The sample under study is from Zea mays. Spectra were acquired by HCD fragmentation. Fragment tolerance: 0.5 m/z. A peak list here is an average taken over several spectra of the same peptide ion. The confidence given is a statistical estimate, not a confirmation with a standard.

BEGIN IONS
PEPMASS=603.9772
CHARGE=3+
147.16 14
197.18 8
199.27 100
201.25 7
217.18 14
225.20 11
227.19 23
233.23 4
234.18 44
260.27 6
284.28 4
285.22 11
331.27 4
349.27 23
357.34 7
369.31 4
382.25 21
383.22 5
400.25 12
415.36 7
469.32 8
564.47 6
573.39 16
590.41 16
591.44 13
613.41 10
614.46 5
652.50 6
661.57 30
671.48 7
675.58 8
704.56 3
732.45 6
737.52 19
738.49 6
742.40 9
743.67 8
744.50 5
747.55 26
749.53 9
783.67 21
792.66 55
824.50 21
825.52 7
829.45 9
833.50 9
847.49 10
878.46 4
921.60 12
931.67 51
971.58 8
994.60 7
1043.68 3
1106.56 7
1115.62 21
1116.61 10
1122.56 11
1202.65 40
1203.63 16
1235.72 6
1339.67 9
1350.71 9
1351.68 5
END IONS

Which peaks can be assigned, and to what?
199.27 is a2; 792.66 is y14++; 234.18 is y2; 1202.65 is y11; 661.57 is y12-H2O++; 349.27 is y3; 227.19 is b2; 1115.62 is y10; 824.50 is y7; 783.67 is y14-H2O++; 737.52 is y6; 590.41 is y5; 1203.63 is y11 isotope; 573.39 is y5-NH3; 147.16 is y1; 217.18 is y2-NH3; 1116.61 is y10 isotope; 1339.67 is y12; 971.58 is y8; 825.52 is y7 isotope; 738.49 is y6 isotope; 331.27 is y3-H2O; 369.31 is y6++

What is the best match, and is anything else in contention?
#1 LLPFHSGSFSFQIDSK (0.99)

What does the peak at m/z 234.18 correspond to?
The ion observed at m/z 234.18 is y2. It represents the last 2 residues (SK), charge 1+.

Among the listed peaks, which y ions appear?
y1, y2, y3, y5, y6, y7, y8, y10, y11, y12 and y14.